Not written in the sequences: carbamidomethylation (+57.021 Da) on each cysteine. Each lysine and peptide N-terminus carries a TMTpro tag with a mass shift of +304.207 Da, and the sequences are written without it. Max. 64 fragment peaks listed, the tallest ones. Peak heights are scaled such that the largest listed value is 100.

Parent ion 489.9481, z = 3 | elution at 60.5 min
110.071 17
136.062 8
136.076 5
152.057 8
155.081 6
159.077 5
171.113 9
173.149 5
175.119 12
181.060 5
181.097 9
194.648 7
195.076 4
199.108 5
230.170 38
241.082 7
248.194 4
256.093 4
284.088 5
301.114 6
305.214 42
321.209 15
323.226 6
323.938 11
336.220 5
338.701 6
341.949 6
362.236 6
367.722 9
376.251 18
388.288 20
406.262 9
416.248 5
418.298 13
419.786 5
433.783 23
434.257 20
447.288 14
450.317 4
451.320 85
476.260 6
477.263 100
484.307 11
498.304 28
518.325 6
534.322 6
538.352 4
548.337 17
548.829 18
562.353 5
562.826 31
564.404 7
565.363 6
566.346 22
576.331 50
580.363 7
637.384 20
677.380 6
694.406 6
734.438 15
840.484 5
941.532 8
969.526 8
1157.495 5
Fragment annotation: y1 +K at 451.32; y2 +D at 566.35; y3 +Q at 694.41; b1 +G at 362.24; b2 +D at 477.26; b3 +V at 576.33; y3-NH3 at 677.38; y3-H2O++ at 338.70; a3 at 548.34; cleaved tag at 305.21
Best match: GDVPTQDK (confidence 0.98)
Formula: C51[13C]14H108N12[15N]4O21; Precursor error: -0.1 ppm; Matched intensity: 38%; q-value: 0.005; Species: Homo sapiens

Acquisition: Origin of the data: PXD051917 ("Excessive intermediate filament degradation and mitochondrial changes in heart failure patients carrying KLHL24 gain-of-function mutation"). Taxonomy: Homo sapiens. Digestion enzyme: trypsin. Fragmentation was carried out by HCD, with Orbitrap Exploris 480 as the instrument.